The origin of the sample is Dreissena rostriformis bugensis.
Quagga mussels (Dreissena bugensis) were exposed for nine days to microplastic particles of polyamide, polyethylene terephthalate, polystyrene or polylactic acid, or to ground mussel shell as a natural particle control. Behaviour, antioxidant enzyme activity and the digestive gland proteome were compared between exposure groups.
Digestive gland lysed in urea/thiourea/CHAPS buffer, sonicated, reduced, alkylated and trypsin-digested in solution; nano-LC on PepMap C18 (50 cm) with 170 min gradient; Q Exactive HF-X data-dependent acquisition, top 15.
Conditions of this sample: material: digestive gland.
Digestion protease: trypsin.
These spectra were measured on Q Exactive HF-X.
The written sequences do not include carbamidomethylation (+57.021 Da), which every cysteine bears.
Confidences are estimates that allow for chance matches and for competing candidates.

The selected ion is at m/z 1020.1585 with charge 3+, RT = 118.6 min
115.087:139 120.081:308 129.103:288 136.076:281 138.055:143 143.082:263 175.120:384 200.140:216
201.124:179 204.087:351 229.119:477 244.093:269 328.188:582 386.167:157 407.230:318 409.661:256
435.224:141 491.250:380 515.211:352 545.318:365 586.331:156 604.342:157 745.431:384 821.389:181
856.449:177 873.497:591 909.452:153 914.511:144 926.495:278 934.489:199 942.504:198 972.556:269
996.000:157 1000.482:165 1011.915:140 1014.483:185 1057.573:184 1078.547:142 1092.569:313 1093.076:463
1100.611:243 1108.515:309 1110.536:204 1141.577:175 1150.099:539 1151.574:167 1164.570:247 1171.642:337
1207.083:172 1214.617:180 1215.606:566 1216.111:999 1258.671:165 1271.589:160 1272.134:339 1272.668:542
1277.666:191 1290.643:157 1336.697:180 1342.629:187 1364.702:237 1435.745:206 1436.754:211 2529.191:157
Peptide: AAENELMDANDRLNELSAQVQSLGGQKR as its M+1 isotope
P(correct): 35%
Peak annotations: 115.087 -> a2, 143.082 -> b2, 175.120 -> y1, 386.167 -> b4, 515.211 -> b5, 545.318 -> y5, 586.331 -> y11++, 745.431 -> y7, 856.449 -> y8-NH3, 873.497 -> y8, 972.556 -> y9, 1092.569 -> y20++, 1093.076 -> y20++ 13C, 1100.611 -> y10, 1141.577 -> y21-NH3++, 1150.099 -> y21++, 1171.642 -> y11, 1207.083 -> y22-NH3++, 1215.606 -> y22++, 1216.111 -> y22++ 13C, 1258.671 -> y12, 1272.134 -> y23++, 1336.697 -> y24++